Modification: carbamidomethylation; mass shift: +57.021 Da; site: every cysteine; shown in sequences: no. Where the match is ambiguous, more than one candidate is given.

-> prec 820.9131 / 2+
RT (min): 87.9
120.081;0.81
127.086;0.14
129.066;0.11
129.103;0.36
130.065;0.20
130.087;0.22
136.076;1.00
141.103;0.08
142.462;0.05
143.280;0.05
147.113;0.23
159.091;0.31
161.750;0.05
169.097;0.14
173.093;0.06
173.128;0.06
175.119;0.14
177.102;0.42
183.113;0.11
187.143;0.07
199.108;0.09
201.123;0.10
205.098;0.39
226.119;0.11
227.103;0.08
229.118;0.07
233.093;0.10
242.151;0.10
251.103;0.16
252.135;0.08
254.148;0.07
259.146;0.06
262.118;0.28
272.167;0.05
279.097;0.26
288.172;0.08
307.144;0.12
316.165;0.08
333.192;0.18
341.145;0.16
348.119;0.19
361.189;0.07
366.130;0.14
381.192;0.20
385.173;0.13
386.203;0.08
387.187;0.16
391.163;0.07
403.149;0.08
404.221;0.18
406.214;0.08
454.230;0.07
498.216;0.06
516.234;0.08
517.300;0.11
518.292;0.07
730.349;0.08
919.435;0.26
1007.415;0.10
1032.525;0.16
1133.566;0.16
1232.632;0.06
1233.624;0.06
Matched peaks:
ion	m/z
y1 +K	147.113
y3 +QE	404.221
y4 +L	517.300
y8	919.435
y9 +L	1032.525
y10 +T	1133.566
y11 +V	1232.632
b2 +GF	205.098
b3 +G	262.118
y1-H2O	129.103
y1-NH3	130.087
y3-H2O	386.203
y3-NH3	387.187
a2	177.102
int. GSEE	403.149
immonium F	120.081
y11+i	1233.624
Possible identities:
1. GFGFVTLGSEELQEK (prob. 0.99)
Modifications: none
Molecular formula: C74H113N17O25
Backbone bonds with an ion: 9 of 14
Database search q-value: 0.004
Protein's organism: Aspergillus fumigatus
Residues the ladder does not order: G1-F2, G8-E11, Q13-E14

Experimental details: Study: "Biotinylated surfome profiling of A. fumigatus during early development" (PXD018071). Derived from Aspergillus fumigatus CEA10. Proteins were subjected to digestion with trypsin. The instrument used was Q Exactive HF.